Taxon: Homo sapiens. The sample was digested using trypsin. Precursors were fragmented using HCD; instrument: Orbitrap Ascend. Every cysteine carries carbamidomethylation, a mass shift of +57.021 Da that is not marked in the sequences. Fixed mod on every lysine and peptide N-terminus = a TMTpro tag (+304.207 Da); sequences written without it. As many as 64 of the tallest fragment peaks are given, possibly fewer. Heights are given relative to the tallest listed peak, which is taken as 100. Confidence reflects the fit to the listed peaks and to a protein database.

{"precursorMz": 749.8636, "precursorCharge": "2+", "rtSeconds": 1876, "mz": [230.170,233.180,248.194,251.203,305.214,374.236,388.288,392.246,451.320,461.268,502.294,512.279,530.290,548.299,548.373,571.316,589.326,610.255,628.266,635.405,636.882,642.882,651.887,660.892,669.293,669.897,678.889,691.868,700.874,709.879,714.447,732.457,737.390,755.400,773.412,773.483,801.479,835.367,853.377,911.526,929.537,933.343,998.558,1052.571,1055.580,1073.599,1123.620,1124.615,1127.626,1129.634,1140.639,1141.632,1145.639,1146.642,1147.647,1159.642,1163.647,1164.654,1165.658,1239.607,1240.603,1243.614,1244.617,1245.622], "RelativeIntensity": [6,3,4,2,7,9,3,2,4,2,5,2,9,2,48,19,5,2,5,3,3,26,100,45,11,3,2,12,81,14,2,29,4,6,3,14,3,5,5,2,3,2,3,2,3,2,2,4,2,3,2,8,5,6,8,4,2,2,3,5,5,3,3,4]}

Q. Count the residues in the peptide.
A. It has 7 residues.

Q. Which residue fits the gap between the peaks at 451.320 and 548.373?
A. Gap 97.053: proline (P), residue mass 97.053.

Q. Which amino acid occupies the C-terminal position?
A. It is lysine (K).

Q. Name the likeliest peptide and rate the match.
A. S[+79.9663]QS[+79.9663]PSPK
Confidence: 0.99

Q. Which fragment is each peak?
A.
* 305.214 = intact tag
* 451.320 = y1
* 502.294 = b2-H3PO4
* 548.373 = y2
* 635.405 = y3
* 669.293 = b3-H3PO4
* 700.874 = precursor-H3PO4²⁺
* 714.447 = y4-H2O
* 732.457 = y4
* 801.479 = y5-H3PO4
* 853.377 = b5-H3PO4
* 929.537 = y6-H3PO4
* 933.343 = b5-H2O